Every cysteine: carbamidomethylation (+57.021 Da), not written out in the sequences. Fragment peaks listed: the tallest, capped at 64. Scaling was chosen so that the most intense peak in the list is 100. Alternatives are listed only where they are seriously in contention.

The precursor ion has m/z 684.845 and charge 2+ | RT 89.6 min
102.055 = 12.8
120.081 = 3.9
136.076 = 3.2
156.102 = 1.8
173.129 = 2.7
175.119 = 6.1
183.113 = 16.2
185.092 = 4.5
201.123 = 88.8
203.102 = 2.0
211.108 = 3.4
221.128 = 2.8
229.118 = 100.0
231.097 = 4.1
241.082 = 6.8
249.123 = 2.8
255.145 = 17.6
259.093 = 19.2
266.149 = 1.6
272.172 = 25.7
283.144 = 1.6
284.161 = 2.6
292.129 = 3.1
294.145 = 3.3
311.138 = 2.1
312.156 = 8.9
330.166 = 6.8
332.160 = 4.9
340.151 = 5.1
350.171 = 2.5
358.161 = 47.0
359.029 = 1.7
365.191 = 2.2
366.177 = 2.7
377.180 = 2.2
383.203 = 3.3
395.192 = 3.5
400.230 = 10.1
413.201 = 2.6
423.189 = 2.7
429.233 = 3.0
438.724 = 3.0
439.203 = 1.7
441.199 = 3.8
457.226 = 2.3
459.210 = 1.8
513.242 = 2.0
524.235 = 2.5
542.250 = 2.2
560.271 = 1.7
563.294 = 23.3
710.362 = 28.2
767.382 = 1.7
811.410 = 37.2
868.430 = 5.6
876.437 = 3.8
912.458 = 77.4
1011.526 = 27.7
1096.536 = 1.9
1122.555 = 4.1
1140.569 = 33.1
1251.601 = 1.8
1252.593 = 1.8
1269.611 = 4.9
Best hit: VEEVTTFYQPR [0.99]
Mods: none
Calculated mass: 1367.6721 Da
Bond coverage: 10 of 10
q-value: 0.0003
Measured neutral mass: 1367.675 Da
Peaks accounted for: 175.119 = y1, 272.172 = y2, 400.230 = y3, 563.294 = y4, 710.362 = y5, 811.410 = y6, 912.458 = y7, 1011.526 = y8, 1140.569 = y9, 1269.611 = y10, 229.118 = b2, 358.161 = b3, 457.226 = b4, 255.145 = y2-NH3, 383.203 = y3-NH3, 1122.555 = y9-H2O, 1251.601 = y10-H2O, 1252.593 = y10-NH3, 211.108 = b2-H2O, 340.151 = b3-H2O, 201.123 = a2, 330.166 = a3, 429.233 = a4, 185.092 = int. TT-H2O, 203.102 = int. TT, 221.128 = int. TF-CO, 231.097 = int. EE-CO, 241.082 = int. EE-H2O, 249.123 = int. TF, 259.093 = int. EE, 283.144 = int. FY-CO, 292.129 = int. YQ, 311.138 = int. FY, 332.160 = int. TTF-H2O, 350.171 = int. TTF, 459.210 = int. EEVT, 102.055 = imm. E, 120.081 = imm. F, 136.076 = imm. Y

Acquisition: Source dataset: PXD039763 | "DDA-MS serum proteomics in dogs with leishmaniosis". The sample derives from Canis lupus familiaris. Pooled serum digested with trypsin, optionally ProteoMiner-enriched or SCX-fractionated (100, 200, 400 mM NH4HCO3); iRT peptides added; nanoLC 120 min gradient, Q Exactive Plus DDA Top10. Sample details: material: serum; extract: SCX elution 100 mM NH4HCO3. Proteolysis was carried out with trypsin.